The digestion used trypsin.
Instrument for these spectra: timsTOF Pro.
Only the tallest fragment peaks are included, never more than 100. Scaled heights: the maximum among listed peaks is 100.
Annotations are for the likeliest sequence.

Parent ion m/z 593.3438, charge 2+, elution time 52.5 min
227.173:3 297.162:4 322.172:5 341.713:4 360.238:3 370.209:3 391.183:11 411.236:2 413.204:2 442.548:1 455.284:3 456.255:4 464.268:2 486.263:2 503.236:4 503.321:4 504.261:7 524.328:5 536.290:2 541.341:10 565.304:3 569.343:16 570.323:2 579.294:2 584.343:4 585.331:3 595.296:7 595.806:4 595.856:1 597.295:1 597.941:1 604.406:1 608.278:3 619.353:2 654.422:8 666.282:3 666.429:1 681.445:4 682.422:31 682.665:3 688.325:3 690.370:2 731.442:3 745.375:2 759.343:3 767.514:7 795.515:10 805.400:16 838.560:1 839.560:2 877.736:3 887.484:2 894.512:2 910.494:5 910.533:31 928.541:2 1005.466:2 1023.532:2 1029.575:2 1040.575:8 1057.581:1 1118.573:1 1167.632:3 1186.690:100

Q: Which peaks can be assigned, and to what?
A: 391.183 is y(3) | 504.261 is y(4) | 1029.575 is y(9) | 456.255 is b(4) | 569.343 is b(5) | 682.422 is b(6) | 341.713 is b(6)²⁺ | 795.515 is b(7) | 910.533 is b(8) | 486.263 is y(4)-H2O | 541.341 is a(5) | 767.514 is a(7) | 584.343 is prec-H2O²⁺ | 455.284 is int(LLID)

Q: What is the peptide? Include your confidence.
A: RDLALLIDEK - 0.98

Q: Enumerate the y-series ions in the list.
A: y3, y4 and y9.

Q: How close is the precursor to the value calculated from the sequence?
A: m/z calculated: 593.3455. Resulting error: -2.9 ppm.